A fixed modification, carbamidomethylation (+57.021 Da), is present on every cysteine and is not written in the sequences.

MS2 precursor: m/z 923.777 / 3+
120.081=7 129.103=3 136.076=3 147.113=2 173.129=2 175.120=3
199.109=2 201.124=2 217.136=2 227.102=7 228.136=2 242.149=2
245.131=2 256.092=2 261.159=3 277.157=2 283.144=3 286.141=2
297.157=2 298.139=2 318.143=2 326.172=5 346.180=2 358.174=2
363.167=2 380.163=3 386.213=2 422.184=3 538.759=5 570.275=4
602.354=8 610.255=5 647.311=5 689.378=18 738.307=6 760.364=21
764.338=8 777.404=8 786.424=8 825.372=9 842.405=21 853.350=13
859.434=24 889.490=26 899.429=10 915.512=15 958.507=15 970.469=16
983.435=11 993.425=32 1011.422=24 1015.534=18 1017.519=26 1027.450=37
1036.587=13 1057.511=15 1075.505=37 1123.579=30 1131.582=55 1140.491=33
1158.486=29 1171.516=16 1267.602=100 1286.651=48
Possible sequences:
- GHSEQAGADGTFPEVYSFSLSDLLNK - 99%
Monoisotopic mass: 2768.2930 Da | Matched intensity: 33% | Bonds covered: 13 of 25 | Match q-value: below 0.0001 | From protein: Putative transmembrane protein (BN1205_095310, A0A125YFV8) | Residues: 1406-1431 | Protein's organism: Toxoplasma gondii | Measured neutral mass: 2768.309 Da
Marked peaks:
ion	m/z
imm F	120.081
y1-H2O	129.103
imm Y	136.076
y1	147.113
y2	261.159
internal-PEV	326.172
internal-TFP	346.180
y5	602.354
b6	610.255
y6	689.378
b8	738.307
b9	853.350
y8	889.490
b11	1011.422
y9	1036.587
y10	1123.579
b12-H2O	1140.491
b12	1158.486
y11	1286.651

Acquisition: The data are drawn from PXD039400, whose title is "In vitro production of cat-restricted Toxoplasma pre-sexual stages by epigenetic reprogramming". The study's record names Homo sapiens and Toxoplasma gondii RH. Proteins were subjected to digestion with trypsin. Instrument of acquisition: Q Exactive HF.